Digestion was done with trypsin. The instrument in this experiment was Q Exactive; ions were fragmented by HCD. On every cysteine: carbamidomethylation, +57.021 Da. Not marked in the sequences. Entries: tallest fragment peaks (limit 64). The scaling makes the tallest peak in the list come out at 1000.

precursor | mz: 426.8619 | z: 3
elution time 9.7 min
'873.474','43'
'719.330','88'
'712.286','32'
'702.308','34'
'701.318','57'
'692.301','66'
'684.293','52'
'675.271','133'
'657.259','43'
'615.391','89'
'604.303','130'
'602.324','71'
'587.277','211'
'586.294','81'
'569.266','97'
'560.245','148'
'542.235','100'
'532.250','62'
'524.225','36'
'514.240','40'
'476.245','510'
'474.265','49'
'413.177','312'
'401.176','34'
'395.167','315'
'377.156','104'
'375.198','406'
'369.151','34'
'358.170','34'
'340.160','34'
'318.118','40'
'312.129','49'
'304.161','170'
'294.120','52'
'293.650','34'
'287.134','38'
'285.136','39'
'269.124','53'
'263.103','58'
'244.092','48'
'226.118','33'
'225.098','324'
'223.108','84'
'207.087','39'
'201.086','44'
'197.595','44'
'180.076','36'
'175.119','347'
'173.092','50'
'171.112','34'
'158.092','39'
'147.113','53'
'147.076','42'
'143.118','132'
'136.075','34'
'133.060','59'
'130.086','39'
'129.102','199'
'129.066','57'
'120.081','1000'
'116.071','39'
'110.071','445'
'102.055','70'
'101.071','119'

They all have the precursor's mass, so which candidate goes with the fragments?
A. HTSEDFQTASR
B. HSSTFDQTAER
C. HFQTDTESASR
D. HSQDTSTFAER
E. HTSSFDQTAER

Candidate B. Series b and y, matched ions: 1 for A, 11 for B, 3 for C, 4 for D and 9 for E.

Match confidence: 0.99
Interpreted peaks:
- y(1), 175.119
- y(2), 304.161
- y(3), 375.198
- y(4), 476.245
- y(5), 604.303
- y(6), 719.330
- b(2), 225.098
- b(3), 312.129
- b(4), 413.177
- b(5), 560.245
- b(6), 675.271
- y(1)-NH3, 158.092
- y(2)-NH3, 287.134
- y(3)-NH3, 358.170
- y(5)-H2O, 586.294
- y(5)-NH3, 587.277
- y(5)-H2O++, 293.650
- y(6)-H2O, 701.318
- y(6)-NH3, 702.308
- b(2)-H2O, 207.087
- b(3)-H2O, 294.120
- b(4)-H2O, 395.167
- b(5)-H2O, 542.235
- b(6)-H2O, 657.259
- a(5), 532.250
- int(TA), 173.092
- int(AE), 201.086
- int(DQ), 244.092
- int(FD), 263.103
- immonium Q, 101.071
- immonium E, 102.055
- immonium H, 110.071
- immonium F, 120.081